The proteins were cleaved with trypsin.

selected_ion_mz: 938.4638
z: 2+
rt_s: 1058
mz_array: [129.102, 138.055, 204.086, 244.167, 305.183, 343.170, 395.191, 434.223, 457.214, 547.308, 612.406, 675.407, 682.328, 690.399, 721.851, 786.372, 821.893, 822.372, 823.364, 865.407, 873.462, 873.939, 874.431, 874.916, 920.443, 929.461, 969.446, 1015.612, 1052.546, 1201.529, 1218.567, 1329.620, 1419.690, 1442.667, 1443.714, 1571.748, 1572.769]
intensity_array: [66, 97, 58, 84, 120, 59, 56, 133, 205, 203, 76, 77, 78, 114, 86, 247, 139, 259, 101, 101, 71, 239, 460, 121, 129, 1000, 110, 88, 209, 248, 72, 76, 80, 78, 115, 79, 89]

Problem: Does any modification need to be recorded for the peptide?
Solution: Modifications to report: none.

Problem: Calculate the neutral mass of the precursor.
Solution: 1874.913 Da, from (m/z − 1.00728) × 2.

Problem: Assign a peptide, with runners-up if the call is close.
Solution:
1) EGRNPQTGETMKIEASK: 0.99

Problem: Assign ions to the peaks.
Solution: 129.102 is y1-18 | 305.183 is y3 | 343.170 is b3 | 434.223 is y4 | 457.214 is b4 | 547.308 is y5 | 675.407 is y6 | 682.328 is b6 | 721.851 is b13(2+) | 786.372 is b14(2+) | 821.893 is b15(2+) | 822.372 is b8-18 | 823.364 is b8-17 | 865.407 is b16(2+) | 873.939 is y16(2+) | 929.461 is parent-18(2+) | 969.446 is b9 | 1201.529 is b11 | 1329.620 is b12 | 1419.690 is y13 | 1571.748 is b14

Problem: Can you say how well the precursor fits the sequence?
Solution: The theoretical value, m/z 938.4651, yields a relative error of -1.4 ppm.

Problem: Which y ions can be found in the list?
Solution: y3, y4, y5, y6, y13 and y16.

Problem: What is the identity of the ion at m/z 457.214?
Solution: m/z 457.214 represents b4, namely the first 4 residues (EGRN), charge 1+.